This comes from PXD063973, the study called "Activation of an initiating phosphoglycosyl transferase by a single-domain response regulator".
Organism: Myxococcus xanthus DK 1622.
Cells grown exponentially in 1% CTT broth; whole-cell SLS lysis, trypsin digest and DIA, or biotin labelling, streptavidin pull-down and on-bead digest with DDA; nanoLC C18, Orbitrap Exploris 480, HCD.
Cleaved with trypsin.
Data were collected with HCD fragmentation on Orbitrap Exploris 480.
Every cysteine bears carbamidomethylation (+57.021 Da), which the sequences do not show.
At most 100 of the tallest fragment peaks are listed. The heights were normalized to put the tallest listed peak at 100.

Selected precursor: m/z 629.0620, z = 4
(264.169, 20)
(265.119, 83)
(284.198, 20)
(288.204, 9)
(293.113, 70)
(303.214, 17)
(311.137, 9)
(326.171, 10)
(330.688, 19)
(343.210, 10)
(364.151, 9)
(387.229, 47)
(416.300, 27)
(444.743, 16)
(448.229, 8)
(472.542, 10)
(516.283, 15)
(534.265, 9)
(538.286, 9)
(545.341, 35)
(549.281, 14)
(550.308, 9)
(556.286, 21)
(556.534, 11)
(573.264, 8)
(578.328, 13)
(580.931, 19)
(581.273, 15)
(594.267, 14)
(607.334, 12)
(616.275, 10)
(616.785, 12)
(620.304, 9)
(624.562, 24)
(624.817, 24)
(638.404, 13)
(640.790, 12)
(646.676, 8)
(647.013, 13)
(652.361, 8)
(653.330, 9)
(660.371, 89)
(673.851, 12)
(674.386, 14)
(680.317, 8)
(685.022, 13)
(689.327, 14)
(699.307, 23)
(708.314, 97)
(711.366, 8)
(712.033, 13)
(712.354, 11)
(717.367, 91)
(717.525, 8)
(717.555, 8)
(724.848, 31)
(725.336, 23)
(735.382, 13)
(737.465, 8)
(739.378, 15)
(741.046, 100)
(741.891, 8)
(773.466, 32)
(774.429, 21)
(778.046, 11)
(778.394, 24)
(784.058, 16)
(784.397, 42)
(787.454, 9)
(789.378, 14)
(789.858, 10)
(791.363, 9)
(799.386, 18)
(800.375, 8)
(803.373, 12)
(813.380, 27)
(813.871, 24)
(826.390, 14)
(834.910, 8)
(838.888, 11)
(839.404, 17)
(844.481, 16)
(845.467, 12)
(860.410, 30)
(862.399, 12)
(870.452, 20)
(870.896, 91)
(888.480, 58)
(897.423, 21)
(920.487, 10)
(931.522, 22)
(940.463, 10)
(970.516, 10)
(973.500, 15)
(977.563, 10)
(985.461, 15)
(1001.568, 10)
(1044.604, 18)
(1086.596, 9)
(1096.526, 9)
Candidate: no peptide assigned
Measured neutral mass: 2512.219 Da